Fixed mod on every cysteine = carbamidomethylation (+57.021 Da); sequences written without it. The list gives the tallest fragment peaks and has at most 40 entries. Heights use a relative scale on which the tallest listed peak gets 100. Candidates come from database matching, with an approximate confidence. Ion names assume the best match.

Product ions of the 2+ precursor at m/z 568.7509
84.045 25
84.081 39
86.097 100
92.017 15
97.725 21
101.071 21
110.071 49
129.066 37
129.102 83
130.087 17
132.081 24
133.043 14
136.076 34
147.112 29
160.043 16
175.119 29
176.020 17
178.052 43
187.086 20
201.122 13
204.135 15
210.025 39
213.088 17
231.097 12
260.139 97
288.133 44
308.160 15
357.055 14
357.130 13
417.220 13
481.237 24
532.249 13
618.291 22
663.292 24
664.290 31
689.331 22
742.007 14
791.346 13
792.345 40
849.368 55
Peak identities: 147.112 (y_1 +K); 204.135 (y_2 +G); 481.237 (y_4 +YN); 618.291 (y_5 +H); 689.331 (y_6 +A); 849.368 (y_7 +C); 288.133 (b_2 +TW); 129.102 (y_1-18); 130.087 (y_1-17); 260.139 (a_2); 84.081 (K-17 immonium); 110.071 (H immonium); 133.043 (C(cam) immonium); 136.076 (Y immonium)
Best match: TWCAHYNGK
Match confidence: firm
Calculated monoisotopic mass: 1135.4869 Da
Error: +0.3 ppm
Bond coverage: 6 of 8
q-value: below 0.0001
Neutral mass: 1135.487 Da
Residues the ladder does not order: T1-W2, Y6-N7

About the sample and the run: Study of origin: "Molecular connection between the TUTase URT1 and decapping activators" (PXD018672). Species: Arabidopsis thaliana. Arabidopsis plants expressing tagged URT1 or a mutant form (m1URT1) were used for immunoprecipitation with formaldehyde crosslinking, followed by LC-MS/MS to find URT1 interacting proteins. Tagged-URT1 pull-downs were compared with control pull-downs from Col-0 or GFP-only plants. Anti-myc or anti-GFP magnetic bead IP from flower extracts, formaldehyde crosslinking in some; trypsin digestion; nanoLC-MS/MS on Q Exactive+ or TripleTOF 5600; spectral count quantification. Proteolysis: trypsin.